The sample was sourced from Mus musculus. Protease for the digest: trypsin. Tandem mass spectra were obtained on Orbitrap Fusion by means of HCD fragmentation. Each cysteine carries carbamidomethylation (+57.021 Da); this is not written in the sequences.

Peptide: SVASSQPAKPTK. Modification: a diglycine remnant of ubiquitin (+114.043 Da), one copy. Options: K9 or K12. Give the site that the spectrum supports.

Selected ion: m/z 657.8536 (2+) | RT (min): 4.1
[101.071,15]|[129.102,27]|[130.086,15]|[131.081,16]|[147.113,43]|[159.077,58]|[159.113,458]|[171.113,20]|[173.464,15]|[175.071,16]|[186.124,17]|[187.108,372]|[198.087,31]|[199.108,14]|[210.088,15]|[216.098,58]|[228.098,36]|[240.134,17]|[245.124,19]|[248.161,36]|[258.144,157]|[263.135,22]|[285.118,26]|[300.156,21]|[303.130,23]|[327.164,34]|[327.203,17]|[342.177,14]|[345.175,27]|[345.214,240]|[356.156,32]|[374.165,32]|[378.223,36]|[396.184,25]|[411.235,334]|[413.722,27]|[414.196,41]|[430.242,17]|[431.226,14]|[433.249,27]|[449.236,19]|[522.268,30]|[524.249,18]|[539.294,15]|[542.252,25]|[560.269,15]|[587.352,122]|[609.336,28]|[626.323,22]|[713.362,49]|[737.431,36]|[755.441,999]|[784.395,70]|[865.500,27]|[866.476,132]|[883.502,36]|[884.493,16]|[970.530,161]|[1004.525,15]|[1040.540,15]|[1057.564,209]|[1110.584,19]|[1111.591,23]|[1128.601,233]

Answer: K9 (SVASSQPAK(gg)PTK). Take y(1) at 147.113, y(2) at 248.161 and y(3) at 345.214: this evidence fits K9 and not K12.

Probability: 0.99
Assignments: Imm-Q at 101.071, y(1)-H2O at 129.102, y(1)-NH3 at 130.086, AS-CO internal at 131.081, y(1) at 147.113, AS internal at 159.077, a(2) at 159.113, VA internal at 171.113, SS internal at 175.071, b(2) at 187.108, SQ-H2O internal at 198.087, PT internal at 199.108, SQ internal at 216.098, b(3)-H2O at 240.134, y(2) at 248.161, b(3) at 258.144, SSQ-H2O internal at 285.118, SSQ internal at 303.130, b(4)-H2O at 327.164, y(3)-H2O at 327.203, b(4) at 345.175, y(3) at 345.214, ASSQ internal at 374.165, y(6)++ at 378.223, PAK(gg) internal at 411.235, b(5)-H2O at 414.196, y(7)-H2O++ at 433.249, QPAK(gg) internal at 539.294, b(6)-H2O at 542.252, b(6) at 560.269, y(4) at 587.352, PAK(gg)PT internal at 609.336, y(6)-H2O at 737.431, y(6) at 755.441, y(7)-NH3 at 866.476, y(7) at 883.502, y(8) at 970.530, y(9)-NH3 at 1040.540, y(9) at 1057.564, y(10)-H2O at 1110.584, y(10)-H2O iso1 at 1111.591, y(10) at 1128.601